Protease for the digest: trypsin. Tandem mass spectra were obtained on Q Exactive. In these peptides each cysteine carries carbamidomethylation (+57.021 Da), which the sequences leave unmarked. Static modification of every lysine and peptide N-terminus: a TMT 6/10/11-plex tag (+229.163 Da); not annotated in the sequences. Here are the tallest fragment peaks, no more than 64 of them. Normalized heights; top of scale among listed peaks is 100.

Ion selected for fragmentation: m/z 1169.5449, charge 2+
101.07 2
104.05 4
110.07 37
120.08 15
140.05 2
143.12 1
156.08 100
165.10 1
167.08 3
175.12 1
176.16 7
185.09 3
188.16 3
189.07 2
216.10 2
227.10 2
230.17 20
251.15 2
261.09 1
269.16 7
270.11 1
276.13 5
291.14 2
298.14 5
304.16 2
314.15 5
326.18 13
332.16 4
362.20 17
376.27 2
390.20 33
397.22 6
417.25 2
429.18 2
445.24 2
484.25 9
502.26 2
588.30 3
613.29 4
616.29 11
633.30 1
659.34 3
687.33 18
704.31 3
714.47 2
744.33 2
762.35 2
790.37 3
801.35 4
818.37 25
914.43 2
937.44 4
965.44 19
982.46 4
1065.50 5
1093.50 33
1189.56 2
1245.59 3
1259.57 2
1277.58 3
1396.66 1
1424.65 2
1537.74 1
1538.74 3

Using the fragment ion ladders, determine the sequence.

Precursor at m/z 1169.5449 and 2+, hence neutral mass 2337.075 Da.

Starting from water plus a proton (19.018), the y series reads from the C-terminus:
y1 156.08: +137.06 = H
y2 269.16: +113.08 = L/I
y3 326.18: +57.02 = G
y4 397.22: +71.04 = A
y5 484.25: +87.03 = S
y6 613.29: +129.04 = E
y7 744.33: +131.04 = M
y8 801.35: +57.02 = G
y9 914.43: +113.08 = L/I
y(n) 1245.59: +331.16 = a stretch that the mass alone does not identify
Beyond the last y ion, up to the whole peptide (MH+): 1092.49 = a stretch that the mass alone does not identify

b series, N-terminal residue first, counted from a proton (1.007):
b1 390.20: +389.19 = C(+57.02) with the terminal +229.16
b3 616.29: +226.09 = a gap that may be E + P (this step gives no order)
b4 687.33: +71.04 = A
b5 818.37: +131.04 = M
b6 965.44: +147.07 = F
b7 1093.50: +128.06 = Q
b9 1277.58: +184.08 = a gap that may be P + S (this step gives no order)
b10 1424.65: +147.07 = F
b11 1537.74: +113.09 = L/I

What the steps support is C[226.09]AMFQ[184.08]FLGMESAGLH; they leave the rest open. L stands for leucine or isoleucine, which have the same mass.

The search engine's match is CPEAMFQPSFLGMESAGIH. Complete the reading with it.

The gap of 226.09 is PE, calculated 226.095.
The gap of 184.08 is PS, calculated 184.085.
The peptide's calculated mass is 2337.079 Da.

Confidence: 0.99
Assigned peaks: 101.07 imm. Q | 104.05 imm. M | 110.07 imm. H | 120.08 imm. F | 156.08 y1 | 167.08 int(PS-H2O) | 185.09 int(PS) | 189.07 int(GM) | 216.10 int(SAG) | 227.10 int(PE) | 230.17 tag ion | 251.15 y2-H2O | 261.09 int(ME) | 269.16 y2 | 276.13 int(FQ) | 298.14 int(PEA) | 314.15 int(PSF-H2O) | 326.18 y3 | 332.16 int(PSF) | 362.20 a1 | 390.20 b1 | 397.22 y4 | 429.18 int(PEAM) | 445.24 int(PSFL) | 484.25 y5 | 502.26 int(PSFLG) | 588.30 a3 | 613.29 y6 | 616.29 b3 | 633.30 int(PSFLGM) | 659.34 a4 | 687.33 b4 | 704.31 int(PEAMFQ) | 744.33 y7 | 790.37 a5 | 801.35 y8 | 818.37 b5 | 914.43 y9 | 937.44 a6 | 965.44 b6 | 1065.50 a7 | 1093.50 b7 | 1245.59 y12 | 1259.57 b9-H2O | 1277.58 b9 | 1396.66 a10 | 1424.65 b10 | 1537.74 b11